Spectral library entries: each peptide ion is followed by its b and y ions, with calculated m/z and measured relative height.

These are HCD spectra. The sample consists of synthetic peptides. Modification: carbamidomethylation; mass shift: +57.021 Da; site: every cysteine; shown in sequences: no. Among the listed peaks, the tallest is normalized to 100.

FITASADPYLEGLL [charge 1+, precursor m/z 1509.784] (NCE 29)
* (804.450 : 100.0) (y7)
* (706.341 : 50.0) (b7)
* (966.457 : 29.0) (b9)
* (1079.541 : 21.0) (b10)
* (362.207 : 16.0) (b3)
* (261.160 : 15.0) (b2)
* (1265.605 : 13.0) (b12)
* (1208.583 : 12.0) (b11)
* (520.277 : 9.0) (b5)
* (431.250 : 8.0) (y4)
* (591.314 : 8.0) (b6)
* (919.477 : 8.0) (y8)
* (544.334 : 6.0) (y5)
* (433.245 : 5.0) (b4)

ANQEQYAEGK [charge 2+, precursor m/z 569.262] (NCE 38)
* (204.134 : 100.0) (y2)
* (404.214 : 71.0) (y4)
* (567.277 : 54.0) (y5)
* (186.087 : 45.0) (b2)
* (333.177 : 44.0) (y3)
* (824.378 : 44.0) (y7)
* (695.336 : 31.0) (y6)
* (147.113 : 19.0) (y1)
* (952.437 : 11.0) (y8)
* (314.146 : 10.0) (b3)
* (443.188 : 5.0) (b4)

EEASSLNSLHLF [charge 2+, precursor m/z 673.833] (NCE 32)
* (416.229 : 100.0) (y3)
* (259.092 : 82.0) (b2)
* (730.388 : 74.0) (y6)
* (1017.536 : 65.0) (y9)
* (930.504 : 60.0) (y8)
* (1088.573 : 52.0) (y10)
* (166.086 : 49.0) (y1)
* (843.472 : 46.0) (y7)
* (616.345 : 42.0) (y5)
* (529.313 : 16.0) (y4)
* (279.170 : 14.0) (y2)
* (330.130 : 12.0) (b3)

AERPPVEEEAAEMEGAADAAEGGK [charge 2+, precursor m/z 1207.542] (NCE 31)
* (261.156 : 100.0) (y3)
* (532.273 : 83.0) (y6)
* (461.235 : 57.0) (y5)
* (390.198 : 54.0) (y4)
* (357.188 : 48.0) (b3)
* (1308.607 : 37.0) (b12)
* (846.395 : 34.0) (y10)
* (718.337 : 33.0) (y8)
* (1882.812 : 32.0) (b18)
* (647.299 : 31.0) (y7)
* (1568.690 : 27.0) (b14)
* (1108.527 : 26.0) (b10)
* (204.134 : 24.0) (y2)
* (1179.564 : 24.0) (b11)
* (1037.490 : 20.0) (b9)
* (1106.478 : 20.0) (y12)
* (1107.503 : 20.0) (y22++)
* (779.405 : 19.0) (b7)
* (1439.647 : 16.0) (b13)
* (1696.748 : 16.0) (b16)
* (654.807 : 15.0) (b12++)
* (975.438 : 15.0) (y11)
* (147.113 : 14.0) (y1)
* (908.447 : 14.0) (b8)
* (1767.785 : 13.0) (b17)
* (650.362 : 12.0) (b6)
* (1953.849 : 11.0) (b19)
* (1235.521 : 10.0) (y13)
* (201.087 : 9.0) (b2)
* (977.428 : 9.0) (b19++)
* (1625.711 : 9.0) (b15)
* (789.374 : 8.0) (y9)
* (813.359 : 8.0) (b15++)
* (1029.452 : 8.0) (y21++)
* (1306.558 : 7.0) (y14)
* (1377.595 : 7.0) (y15)
* (720.327 : 6.0) (b13++)
* (784.849 : 6.0) (b14++)
* (848.878 : 5.0) (b16++)
* (941.910 : 4.0) (b18++)
* (1077.468 : 3.0) (b21++)

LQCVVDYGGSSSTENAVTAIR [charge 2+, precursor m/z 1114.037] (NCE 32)
* (1349.666 : 100.0) (y14)
* (1627.756 : 81.8) (y16)
* (1512.729 : 72.7) (y15)
* (1726.824 : 63.6) (y17)
* (402.181 : 45.5) (b3)
* (242.150 : 36.4) (b2)
* (1292.644 : 36.4) (y13)
* (175.119 : 18.2) (y1)
* (460.288 : 18.2) (y4)
* (1061.559 : 18.2) (y10)
* (1148.591 : 18.2) (y11)
* (1235.623 : 18.2) (y12)
* (1825.893 : 9.1) (y18)

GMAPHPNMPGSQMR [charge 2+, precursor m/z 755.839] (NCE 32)
* (1017.460 : 100.0) (y9)
* (675.324 : 19.0) (y6)
* (494.218 : 16.0) (b5)
* (626.290 : 14.0) (y11++)
* (189.069 : 9.0) (b2)
* (577.763 : 8.0) (y10++)
* (1154.519 : 8.0) (y10)
* (260.106 : 7.0) (b3)
* (920.408 : 7.0) (y8)
* (175.119 : 6.0) (y1)
* (306.159 : 6.0) (y2)
* (578.271 : 6.0) (y5)
* (509.234 : 5.0) (y9++)
* (661.808 : 5.0) (y12++)
* (806.365 : 5.0) (y7)
* (1251.572 : 5.0) (y11)
* (357.159 : 4.0) (b4)
* (836.354 : 3.0) (b8)
* (705.314 : 2.0) (b7)

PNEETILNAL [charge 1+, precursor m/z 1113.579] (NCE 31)
* (470.188 : 100.0) (b4)
* (571.236 : 98.9) (b5)
* (341.146 : 77.5) (b3)
* (684.320 : 51.7) (b6)
* (212.103 : 41.6) (b2)
* (797.404 : 36.0) (b7)
* (982.484 : 33.7) (b9)
* (911.447 : 19.1) (b8)

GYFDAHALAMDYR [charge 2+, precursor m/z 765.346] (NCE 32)
* (338.182 : 100.0) (y2)
* (839.408 : 45.0) (y7)
* (768.371 : 26.0) (y6)
* (976.467 : 25.0) (y8)
* (655.287 : 22.0) (y5)
* (762.321 : 14.0) (b7)
* (488.737 : 12.0) (y8++)
* (691.283 : 11.0) (b6)
* (1162.531 : 11.0) (y10)
* (221.092 : 10.0) (b2)
* (1047.504 : 10.0) (y9)
* (175.119 : 8.0) (y1)
* (875.405 : 7.0) (b8)
* (1192.509 : 7.0) (b11)
* (524.256 : 5.0) (y9++)
* (946.442 : 5.0) (b9)
* (581.769 : 4.0) (y10++)
* (584.250 : 4.0) (y4)
* (1309.599 : 4.0) (y11)
* (368.160 : 3.0) (b3)
* (453.209 : 3.0) (y3)
* (483.187 : 3.0) (b4)
* (554.225 : 2.0) (b5)
* (736.835 : 1.0) (y12++)

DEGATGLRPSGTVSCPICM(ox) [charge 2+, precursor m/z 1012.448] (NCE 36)
* (326.084 : 100.0) (y2)
* (536.221 : 47.0) (y4)
* (800.390 : 12.0) (b8)
* (166.053 : 11.0) (y1)
* (302.098 : 8.0) (b3)
* (696.251 : 5.0) (y5)
* (1488.675 : 5.0) (b15)
* (1241.612 : 4.0) (b13)
* (1328.644 : 4.0) (b14)
* (373.135 : 3.0) (b4)
* (439.168 : 3.0) (y3)
* (531.205 : 3.0) (b6)
* (1142.544 : 3.0) (b12)
* (245.077 : 2.0) (b2)
* (474.183 : 1.0) (b5)
* (571.775 : 1.0) (b12++)
* (644.289 : 1.0) (b7)
* (783.283 : 1.0) (y6)
* (984.474 : 1.0) (b10)
* (1041.496 : 1.0) (b11)

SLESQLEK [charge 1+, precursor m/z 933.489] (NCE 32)
* (604.330 : 100.0) (y5)
* (658.341 : 92.0) (b6)
* (545.257 : 75.0) (b5)
* (389.239 : 70.0) (y3)
* (787.383 : 47.0) (b7)
* (330.166 : 42.0) (b3)
* (733.373 : 40.0) (y6)
* (517.298 : 32.0) (y4)
* (201.123 : 28.0) (b2)
* (417.198 : 18.0) (b4)
* (276.155 : 14.0) (y2)
* (147.113 : 9.0) (y1)

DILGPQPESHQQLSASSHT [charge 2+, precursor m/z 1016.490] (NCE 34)
* (229.118 : 100.0) (b2)
* (257.124 : 92.0) (y2)
* (704.826 : 76.0) (y13++)
* (589.258 : 51.0) (y6)
* (1408.645 : 47.0) (y13)
* (845.893 : 45.0) (y16++)
* (431.188 : 40.0) (y4)
* (344.156 : 33.0) (y3)
* (399.224 : 32.0) (b4)
* (342.202 : 28.0) (b3)
* (817.382 : 27.0) (y15++)
* (702.342 : 26.0) (y7)
* (502.226 : 25.0) (y5)
* (902.435 : 21.0) (y17++)
* (830.400 : 19.0) (y8)
* (1182.550 : 19.0) (y11)
* (958.459 : 16.0) (y9)
* (1095.518 : 15.0) (y10)
* (496.277 : 12.0) (b5)
* (624.335 : 9.0) (b6)
* (958.977 : 8.0) (y18++)
* (1330.639 : 8.0) (b12)
* (591.779 : 6.0) (y11++)
* (768.856 : 6.0) (y14++)
* (1074.521 : 6.0) (b10)
* (1202.580 : 4.0) (b11)
* (1443.723 : 4.0) (b13)

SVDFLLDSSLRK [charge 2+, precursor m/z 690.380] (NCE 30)
* (818.473 : 100.0) (y7)
* (705.389 : 76.0) (y6)
* (302.135 : 67.0) (b3)
* (590.362 : 47.0) (y5)
* (931.557 : 47.0) (y8)
* (597.330 : 45.0) (y10++)
* (1193.652 : 40.0) (y10)
* (449.203 : 33.0) (b4)
* (187.108 : 32.0) (b2)
* (539.816 : 29.0) (y9++)
* (1078.625 : 18.0) (y9)
* (562.287 : 17.0) (b5)
* (466.282 : 8.0) (y8++)
* (503.330 : 8.0) (y4)
* (646.864 : 5.0) (y11++)
* (147.113 : 4.0) (y1)
* (303.214 : 4.0) (y2)
* (409.740 : 4.0) (y7++)
* (675.371 : 4.0) (b6)
* (416.298 : 3.0) (y3)
* (790.398 : 3.0) (b7)
* (1233.647 : 3.0) (b11)

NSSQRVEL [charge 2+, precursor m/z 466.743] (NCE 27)
* (731.405 : 100.0) (y6)
* (644.373 : 38.0) (y5)
* (202.082 : 31.0) (b2)
* (818.437 : 28.0) (y7)
* (132.102 : 24.0) (y1)
* (801.385 : 16.0) (b7)
* (516.314 : 15.0) (y4)
* (672.342 : 11.0) (b6)
* (573.274 : 8.0) (b5)
* (401.196 : 5.0) (b7++)
* (261.145 : 3.0) (y2)
* (409.722 : 3.0) (y7++)
* (287.141 : 2.0) (b5++)
* (289.114 : 2.0) (b3)
* (336.675 : 1.0) (b6++)
* (360.213 : 1.0) (y3)

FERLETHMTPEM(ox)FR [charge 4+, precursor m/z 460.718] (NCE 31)
* (457.230 : 100.0) (b7++)
* (573.274 : 97.0) (b9++)
* (322.187 : 76.0) (y2)
* (469.223 : 69.0) (y3)
* (522.750 : 44.0) (b8++)
* (175.119 : 36.0) (y1)
* (695.318 : 28.0) (y5)
* (776.394 : 28.0) (b6)
* (348.163 : 25.0) (y5++)
* (675.346 : 21.0) (b5)
* (913.453 : 21.0) (b7)
* (598.265 : 14.0) (y4)
* (686.322 : 14.0) (b11++)
* (382.518 : 12.0) (b9+++)
* (305.156 : 11.0) (b7+++)
* (433.219 : 4.0) (b3)
* (277.118 : 3.0) (b2)
* (621.800 : 3.0) (b10++)
* (1044.493 : 3.0) (b8)
* (235.115 : 2.0) (y3++)
* (338.177 : 2.0) (b5++)